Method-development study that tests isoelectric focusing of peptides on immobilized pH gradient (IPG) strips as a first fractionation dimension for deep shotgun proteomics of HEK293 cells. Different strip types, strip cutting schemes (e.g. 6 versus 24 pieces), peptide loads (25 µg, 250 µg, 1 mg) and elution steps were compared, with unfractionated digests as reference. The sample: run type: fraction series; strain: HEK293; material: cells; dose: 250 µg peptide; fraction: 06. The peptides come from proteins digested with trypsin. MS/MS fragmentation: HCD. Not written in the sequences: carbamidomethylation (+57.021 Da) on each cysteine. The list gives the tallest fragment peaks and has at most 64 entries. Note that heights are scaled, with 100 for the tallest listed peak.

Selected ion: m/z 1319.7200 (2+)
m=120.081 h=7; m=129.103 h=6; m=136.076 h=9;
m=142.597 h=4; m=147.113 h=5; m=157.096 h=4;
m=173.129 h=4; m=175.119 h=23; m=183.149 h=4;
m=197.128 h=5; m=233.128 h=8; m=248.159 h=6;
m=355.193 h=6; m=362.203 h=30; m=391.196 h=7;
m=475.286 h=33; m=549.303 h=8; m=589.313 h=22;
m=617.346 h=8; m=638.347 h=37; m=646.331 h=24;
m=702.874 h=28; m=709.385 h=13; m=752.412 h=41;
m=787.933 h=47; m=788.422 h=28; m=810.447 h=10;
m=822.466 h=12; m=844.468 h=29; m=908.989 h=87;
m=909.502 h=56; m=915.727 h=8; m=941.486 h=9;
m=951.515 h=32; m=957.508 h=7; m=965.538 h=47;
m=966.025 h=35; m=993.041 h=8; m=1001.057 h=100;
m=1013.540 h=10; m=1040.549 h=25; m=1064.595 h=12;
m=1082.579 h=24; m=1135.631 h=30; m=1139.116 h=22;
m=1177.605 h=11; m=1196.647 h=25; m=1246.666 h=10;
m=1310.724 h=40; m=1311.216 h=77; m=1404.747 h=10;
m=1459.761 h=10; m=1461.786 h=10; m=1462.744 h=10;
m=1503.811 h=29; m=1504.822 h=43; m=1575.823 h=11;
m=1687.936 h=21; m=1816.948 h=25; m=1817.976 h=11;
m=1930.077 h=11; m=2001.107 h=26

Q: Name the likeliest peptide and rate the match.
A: RLPVTNEMVHNLVAIELAYINTK - high, 99%

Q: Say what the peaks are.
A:
y1+: 147.113
y2+: 248.159
y3+: 362.203
y4+: 475.286
y5+: 638.347
y6+: 709.385
y7+: 822.466
y8+: 951.515
y9+: 1064.595
y10+: 1135.631
b7+: 810.447
b8+: 941.486
b9+: 1040.549
b10+: 1177.605
b11++: 646.331
b12+: 1404.747
b12++: 702.874
b13+: 1503.811
b13++: 752.412
b14++: 787.933
b15+: 1687.936
b15++: 844.468
b16+: 1816.948
b16++: 908.989
b17+: 1930.077
b17++: 965.538
b18+: 2001.107
b18++: 1001.057
b19++: 1082.579
b20++: 1139.116
b22++: 1246.666
y1-H2O+: 129.103
parent-H2O++: 1310.724
parent-NH3++: 1311.216
int PV: 197.128
int YIN: 391.196
immonium Y: 136.076
b13+ isotope: 1504.822

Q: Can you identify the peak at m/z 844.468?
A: m/z: 844.468 | Ion: b15++ | Description: the first 15 residues (RLPVTNEMVHNLVAI), charge 2+

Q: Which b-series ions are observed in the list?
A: b7, b8, b9, b10, b11, b12, b13, b14, b15, b16, b17, b18, b19, b20 and b22.

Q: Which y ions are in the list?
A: y1, y2, y3, y4, y5, y6, y7, y8, y9 and y10.

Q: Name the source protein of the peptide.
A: Dynamin-1-like protein (DNM1L, O00429), residues 475 to 497.